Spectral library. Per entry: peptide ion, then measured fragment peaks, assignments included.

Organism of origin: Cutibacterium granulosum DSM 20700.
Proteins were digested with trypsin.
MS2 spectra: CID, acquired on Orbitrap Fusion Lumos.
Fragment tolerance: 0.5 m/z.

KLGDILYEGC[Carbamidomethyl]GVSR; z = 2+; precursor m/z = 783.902
242.12 4 b2
255.20 4
262.17 6 y2
286.16 6
299.25 4 b3
312.11 5
368.12 9
369.35 5
396.24 9 b4-H2O
397.16 7
399.30 8
414.21 34 b4
418.31 7 y4
467.26 4
499.37 10 a5
509.33 11 b5-H2O
527.43 17 b5
528.44 4 b5 isotope
568.25 4
578.28 16 y5
583.22 4
612.41 12 a6
622.41 5 b6-H2O
635.32 62 y6
636.35 16 y6 isotope
640.44 28 b6
641.48 8 b6 isotope
657.36 4
685.33 4
691.45 6
715.35 4
723.60 7
728.22 4
733.46 11
734.30 8
764.38 56 y7
765.41 16 y7 isotope
766.57 13
767.51 13
774.92 20 precursor-H2O^2
775.62 18
776.51 4
803.47 16 b7
804.50 6 b7 isotope
808.70 8
927.48 100 y8
928.46 32 y8 isotope
932.56 21 b8
933.61 11 b8 isotope
989.60 4 b9
1040.61 73 y9
1041.57 29 y9 isotope
1042.27 5
1148.64 4
1153.66 55 y10
1154.57 19 y10 isotope
1205.55 7
1268.70 9 y11
1305.87 8
1325.67 51 y12
1326.69 18 y12 isotope
1368.71 7
1438.80 15 y13
1439.80 18
Chance of being right: 99%

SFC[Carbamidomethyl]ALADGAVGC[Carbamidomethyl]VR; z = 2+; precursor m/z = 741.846
274.20 8 y2
375.15 4
434.24 25 y3
435.20 4 y3 isotope
448.14 7 b4-H2O
466.28 5 b4
491.22 100 y4
492.24 16 y4 isotope
551.28 6 a5
561.26 13 b5-H2O
576.20 5
579.26 18 b5
580.23 4 b5 isotope
590.39 41 y5
591.35 5 y5 isotope
615.68 3
624.91 13 y12^2
632.37 10 b6-H2O
633.34 5
650.26 20 b6
651.39 5 b6 isotope
661.39 8 y6
676.02 7
684.90 5
713.53 4
714.65 4
718.44 34 y7
719.43 12 y7 isotope
724.18 12
725.41 4
727.08 5
733.03 22 precursor-H2O^2
747.50 3
765.35 11 b7
766.33 3 b7 isotope
823.51 3
833.45 33 y8
834.39 11 y8 isotope
839.46 4
875.41 13 b9-H2O
876.34 4 b9-H2O isotope
893.39 21 b9
894.48 5 b9 isotope
904.51 42 y9
905.55 15 y9 isotope
909.52 3
945.68 8
972.53 5
973.65 6
974.44 14 b10-H2O
975.39 6 b10-H2O isotope
992.50 43 b10
993.52 17 b10 isotope
995.15 8
1017.69 8 y10
1018.61 6 y10 isotope
1032.50 4 b11-NH3
1049.51 10 b11
1050.66 6 b11 isotope
1088.64 9 y11
1089.72 5 y11 isotope
1209.49 7 b12
1308.65 7 b13
1309.68 5 b13 isotope
Chance of being right: 99%

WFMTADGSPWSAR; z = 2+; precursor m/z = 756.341
244.09 14
289.13 24
306.18 37 a2
307.18 9
333.27 12 y3
334.15 36 b2
390.26 9
465.21 17 b3
466.21 9
484.21 8
488.18 9
515.32 55
516.12 18
536.20 11
548.23 21 b4-H2O
549.47 30
562.17 9
567.27 11
588.37 46
589.52 25
593.08 11
603.34 11
609.30 12 a5
616.36 100 y5
617.33 19 y5 isotope
619.36 28 b5-H2O
626.49 9
630.50 9
637.30 17 b5
638.27 11
641.08 10
643.41 27
644.49 10
672.37 12
701.52 9
703.39 27 y6
705.99 9
734.28 12 b6-H2O
735.31 12
738.46 16
741.36 10
747.59 93 precursor-H2O^2
748.33 14
760.38 59 y7
761.42 17 y7 isotope
764.30 9
830.38 9
868.57 26
869.76 23
870.76 9
875.39 96 y8
876.43 30 y8 isotope
878.46 16 b8-H2O
896.40 27 b8
946.53 49 y9
947.59 10 y9 isotope
959.34 8
969.66 11
971.67 28
1047.54 69 y10
1048.53 26 y10 isotope
1161.52 13 b10-H2O or y11-NH3
1178.60 72 y11
1179.65 31 y11 isotope
Chance of being right: 99%

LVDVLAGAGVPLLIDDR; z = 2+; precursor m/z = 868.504
328.15 4 b3
371.32 4
399.27 7 a4
405.19 13 y3
427.23 6 b4
512.30 7
518.44 9 y4
563.43 4 y11^2
571.42 4
585.30 4
599.36 4
611.49 14 b6
631.27 6
634.30 6
640.50 7 a7
652.19 4
656.53 4
668.40 17 b7
687.23 5
711.53 4 a8
719.49 5
733.48 4
739.42 37 b8
740.44 13 b8 isotope
763.95 4
768.55 6 a9
777.36 5
778.66 6 b9-H2O
785.96 4
796.54 22 b9
797.51 4 b9 isotope
838.40 4
841.52 100 y7
842.49 18 y7 isotope
843.47 5
850.50 5
855.58 5
859.81 10 precursor-H2O^2
877.56 10 b10-H2O
878.45 6 b10-H2O isotope
895.61 44 b10
896.53 21 b10 isotope
902.73 9
903.65 6
940.64 20 y8
941.55 5 y8 isotope
967.49 5
971.60 4
981.31 8
997.67 55 y9
998.64 17 y9 isotope
1013.61 9
1014.66 8
1015.77 5
1045.35 7
1068.69 15 y10
1081.04 5
1125.73 29 y11
1126.73 11 y11 isotope
1156.79 4
1196.81 20 y12
1197.75 6 y12 isotope
1218.67 5
1331.96 6 b14
Chance of being right: 99%